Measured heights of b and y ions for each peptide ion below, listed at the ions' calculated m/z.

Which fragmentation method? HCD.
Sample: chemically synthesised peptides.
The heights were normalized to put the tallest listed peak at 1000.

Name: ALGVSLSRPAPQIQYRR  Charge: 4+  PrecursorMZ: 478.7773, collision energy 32
(175.119 40) (y1)
(185.128 60) (b2)
(242.150 20) (b3)
(457.925 10) (y11³⁺)
(495.620 10) (y12³⁺)
(524.630 120) (y13³⁺)
(557.653 60) (y14³⁺)
(564.817 40) (y9²⁺)
(576.660 1000) (y15³⁺)
(614.355 70) (y16³⁺)
(686.384 10) (y11²⁺)
(786.442 60) (y13²⁺)

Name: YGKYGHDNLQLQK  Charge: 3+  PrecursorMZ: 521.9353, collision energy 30
(147.113 220) (y1)
(221.092 100) (b2)
(275.171 80) (y2)
(349.187 60) (b3)
(353.669 150) (b6²⁺)
(388.255 140) (y3)
(411.182 390) (b7²⁺)
(468.204 110) (b8²⁺)
(498.267 50) (y8²⁺)
(512.250 40) (b4)
(524.746 120) (b9²⁺)
(526.778 70) (y9²⁺)
(588.775 340) (b10²⁺)
(608.309 340) (y10²⁺)
(629.398 120) (y5)
(645.317 160) (b11²⁺)
(672.357 300) (y11²⁺)
(700.868 1000) (y12²⁺)
(706.331 100) (b6)
(709.347 70) (b12²⁺)
(743.441 400) (y6)
(821.358 40) (b7)
(858.468 290) (y7)
(995.527 20) (y8)
(1048.485 20) (b9)
(1052.548 50) (y9)
(1176.543 50) (b10)
(1215.612 20) (y10)
(1289.627 40) (b11)

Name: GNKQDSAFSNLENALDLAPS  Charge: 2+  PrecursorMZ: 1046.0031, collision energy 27
(203.103 1000) (y2)
(274.140 170) (y3)
(428.225 20) (b4)
(525.236 10) (b10²⁺)
(543.252 70) (b5)
(630.284 20) (b6)
(701.321 50) (b7)
(703.321 10) (b13²⁺)
(738.839 50) (b14²⁺)
(795.381 30) (b15²⁺)
(848.390 80) (b8)
(852.895 160) (b16²⁺)
(909.437 80) (b17²⁺)
(935.422 40) (b9)
(944.955 190) (b18²⁺)
(993.482 10) (b19²⁺)
(1049.465 30) (b10)
(1162.549 50) (b11)
(1291.591 40) (b12)
(1476.671 20) (b14)
(1589.755 20) (b15)
(1704.782 20) (b16)
(1817.866 30) (b17)
(1888.904 140) (b18)

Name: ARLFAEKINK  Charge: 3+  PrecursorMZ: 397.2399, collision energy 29
(147.113 310) (y1)
(228.146 250) (b2)
(251.671 110) (y4²⁺)
(261.156 460) (y2)
(280.171 40) (b5²⁺)
(341.230 540) (b3)
(351.711 90) (y6²⁺)
(374.240 540) (y3)
(408.740 50) (b7²⁺)
(425.245 40) (y7²⁺)
(465.282 210) (b8²⁺)
(481.787 40) (y8²⁺)
(488.298 1000) (b4)
(502.335 380) (y4)
(522.303 210) (b9²⁺)
(559.335 910) (b5)
(631.377 240) (y5)
(688.378 900) (b6)
(702.414 170) (y6)
(816.473 240) (b7)
(929.557 30) (b8)